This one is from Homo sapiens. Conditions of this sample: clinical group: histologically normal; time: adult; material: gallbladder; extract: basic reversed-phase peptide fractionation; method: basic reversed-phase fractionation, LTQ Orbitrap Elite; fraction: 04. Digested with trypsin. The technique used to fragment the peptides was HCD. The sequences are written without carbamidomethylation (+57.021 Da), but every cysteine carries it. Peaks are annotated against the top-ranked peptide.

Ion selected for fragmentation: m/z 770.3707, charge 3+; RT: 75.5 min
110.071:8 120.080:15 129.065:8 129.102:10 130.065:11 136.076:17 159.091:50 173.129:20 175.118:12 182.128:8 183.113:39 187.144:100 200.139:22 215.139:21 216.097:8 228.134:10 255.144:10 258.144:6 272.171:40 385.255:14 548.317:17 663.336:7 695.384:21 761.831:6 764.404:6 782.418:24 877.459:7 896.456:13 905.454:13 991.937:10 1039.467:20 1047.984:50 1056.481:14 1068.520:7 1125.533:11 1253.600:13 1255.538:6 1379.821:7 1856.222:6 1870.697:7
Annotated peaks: 120.080 (imm. F), 136.076 (imm. Y), 175.118 (y1), 187.144 (a2), 200.139 (int. LN-CO), 215.139 (b2), 228.134 (int. LN), 255.144 (y2-NH3), 272.171 (y2), 385.255 (y3), 548.317 (y4), 695.384 (y5), 764.404 (y6-H2O), 782.418 (y6), 896.456 (y7), 905.454 (b7), 1039.467 (y8-NH3), 1047.984 (y16²⁺), 1056.481 (y8), 1068.520 (b8), 1125.533 (b9), 1253.600 (b10)
Matches:
- TILNRFCYGQCNSFYIPR	50%
- TIINRFCYGQCNSFYIPR	50%
Measured neutral mass: 2308.090 Da